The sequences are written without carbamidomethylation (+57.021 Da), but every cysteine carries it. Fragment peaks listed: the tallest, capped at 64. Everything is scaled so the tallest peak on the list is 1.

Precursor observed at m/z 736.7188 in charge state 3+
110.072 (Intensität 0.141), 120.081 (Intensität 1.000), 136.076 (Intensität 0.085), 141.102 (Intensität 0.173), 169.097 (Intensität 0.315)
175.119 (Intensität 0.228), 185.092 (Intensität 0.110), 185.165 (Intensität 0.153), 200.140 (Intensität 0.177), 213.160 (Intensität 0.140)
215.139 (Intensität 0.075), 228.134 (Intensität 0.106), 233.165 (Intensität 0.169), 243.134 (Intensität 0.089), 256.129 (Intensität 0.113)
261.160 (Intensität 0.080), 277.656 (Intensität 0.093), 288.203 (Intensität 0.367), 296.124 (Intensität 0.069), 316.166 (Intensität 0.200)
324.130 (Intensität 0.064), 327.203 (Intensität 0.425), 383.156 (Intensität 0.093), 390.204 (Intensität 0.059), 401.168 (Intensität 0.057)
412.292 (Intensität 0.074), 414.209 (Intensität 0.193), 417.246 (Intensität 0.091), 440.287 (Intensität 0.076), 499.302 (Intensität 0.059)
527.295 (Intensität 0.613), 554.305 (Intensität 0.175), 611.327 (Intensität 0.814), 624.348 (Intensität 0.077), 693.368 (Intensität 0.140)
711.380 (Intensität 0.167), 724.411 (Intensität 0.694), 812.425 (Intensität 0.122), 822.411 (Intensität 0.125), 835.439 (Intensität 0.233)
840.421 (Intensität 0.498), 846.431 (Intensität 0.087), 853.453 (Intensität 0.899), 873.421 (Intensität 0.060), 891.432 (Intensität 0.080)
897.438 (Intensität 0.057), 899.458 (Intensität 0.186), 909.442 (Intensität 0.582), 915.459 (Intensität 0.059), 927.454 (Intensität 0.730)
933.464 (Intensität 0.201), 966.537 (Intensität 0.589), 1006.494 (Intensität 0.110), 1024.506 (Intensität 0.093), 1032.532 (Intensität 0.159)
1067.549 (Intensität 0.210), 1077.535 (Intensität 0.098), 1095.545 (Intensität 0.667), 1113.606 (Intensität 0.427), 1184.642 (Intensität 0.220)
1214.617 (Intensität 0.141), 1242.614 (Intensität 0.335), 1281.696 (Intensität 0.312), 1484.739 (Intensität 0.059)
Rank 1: RQELPSESPAFIELGHELR
Estimated confidence: secure
Molecular formula: C97H154N28O31
Calculated monoisotopic mass: 2207.1335 Da
Precursor error: +0.5 ppm
Intensity explained: 86%
Bond coverage: 16 of 18
Measured neutral mass: 2207.135 Da
Order taken from the database: R1-E3
Peaks accounted for:
| m/z | ion |
|---|---|
| 175.12 | y1 |
| 288.20 | y2 |
| 417.25 | y3 |
| 554.31 | y4 |
| 277.66 | y4++ |
| 611.33 | y5 |
| 724.41 | y6 |
| 853.45 | y7 |
| 966.54 | y8 |
| 1113.61 | y9 |
| 1184.64 | y10 |
| 1281.70 | y11 |
| 414.21 | b3 |
| 527.30 | b4 |
| 624.35 | b5 |
| 711.38 | b6 |
| 840.42 | b7 |
| 927.45 | b8 |
| 1024.51 | b9 |
| 1095.55 | b10 |
| 1242.61 | b11 |
| 1484.74 | b13 |
| 835.44 | y7-H2O |
| 693.37 | b6-H2O |
| 822.41 | b7-H2O |
| 909.44 | b8-H2O |
| 1006.49 | b9-H2O |
| 1077.54 | b10-H2O |
| 499.30 | a4 |
| 812.43 | a7 |
| 899.46 | a8 |
| 1067.55 | a10 |
| 1214.62 | a11 |
| 141.10 | PA-CO internal |
| 169.10 | PA internal |
| 185.09 | PS internal |
| 215.14 | EL-CO internal |
| 233.17 | FI-CO internal |
| 243.13 | EL internal |
| 256.13 | SPA internal |
| 261.16 | FI internal |
| 316.17 | PAF internal |
| 324.13 | GHE internal |
| 390.20 | FIE internal |
| 401.17 | PSES internal |
| 110.07 | H immonium |
| 120.08 | F immonium |

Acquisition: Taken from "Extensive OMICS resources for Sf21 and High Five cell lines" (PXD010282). The study covers Spodoptera frugiperda and Trichoplusia ni. Conditions of this sample: strain: Sf21; material: cells; extract: tryptic peptides, high pH reversed-phase prefractionated; method: MaxQuant Andromeda peak list, HCD FTMS. Peptides were generated by digestion with trypsin. Where isotope peaks gave a fragment's charge, it was converted to its singly charged m/z.